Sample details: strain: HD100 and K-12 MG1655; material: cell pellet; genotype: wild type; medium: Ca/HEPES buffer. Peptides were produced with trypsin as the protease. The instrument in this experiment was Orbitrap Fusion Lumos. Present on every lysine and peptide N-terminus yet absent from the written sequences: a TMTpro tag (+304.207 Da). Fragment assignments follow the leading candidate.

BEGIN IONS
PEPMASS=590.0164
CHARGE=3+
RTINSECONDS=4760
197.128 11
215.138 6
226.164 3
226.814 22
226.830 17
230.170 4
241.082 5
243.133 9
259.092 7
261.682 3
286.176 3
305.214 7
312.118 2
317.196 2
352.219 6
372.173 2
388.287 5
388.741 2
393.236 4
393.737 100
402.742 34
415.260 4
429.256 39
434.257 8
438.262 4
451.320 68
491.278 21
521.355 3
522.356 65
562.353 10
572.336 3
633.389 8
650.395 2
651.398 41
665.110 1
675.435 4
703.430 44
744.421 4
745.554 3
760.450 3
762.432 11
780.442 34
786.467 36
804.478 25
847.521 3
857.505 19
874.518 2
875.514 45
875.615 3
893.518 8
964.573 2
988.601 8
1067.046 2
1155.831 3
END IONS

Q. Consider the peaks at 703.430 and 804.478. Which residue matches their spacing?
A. Measured gap 101.048 versus residue mass 101.048: a match to threonine (T).

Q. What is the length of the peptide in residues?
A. It contains 11 residues.

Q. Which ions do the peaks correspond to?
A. 197.128 internal-IT-H2O, 215.138 internal-IT, 226.164 y1++, 241.082 internal-EE-H2O, 243.133 internal-LE, 259.092 internal-EE, 261.682 y2++, 286.176 internal-ITA, 305.214 cleaved tag, 317.196 y3-H2O++, 372.173 internal-LEE, 434.257 b1, 438.262 y5-H2O++, 451.320 y1, 491.278 b2, 522.356 y2, 562.353 a3, 572.336 b3-H2O, 633.389 y3-H2O, 651.398 y3, 675.435 a4, 703.430 b4, 762.432 y4-H2O, 780.442 y4, 786.467 b5-H2O, 804.478 b5, 847.521 a6, 857.505 b6-H2O, 875.514 b6, 893.518 y5, 988.601 b7

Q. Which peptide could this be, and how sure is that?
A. EGVITALEEAK
Confidence: 99%

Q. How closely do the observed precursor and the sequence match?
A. Against the calculated m/z of 590.0164, the error is -0.1 ppm.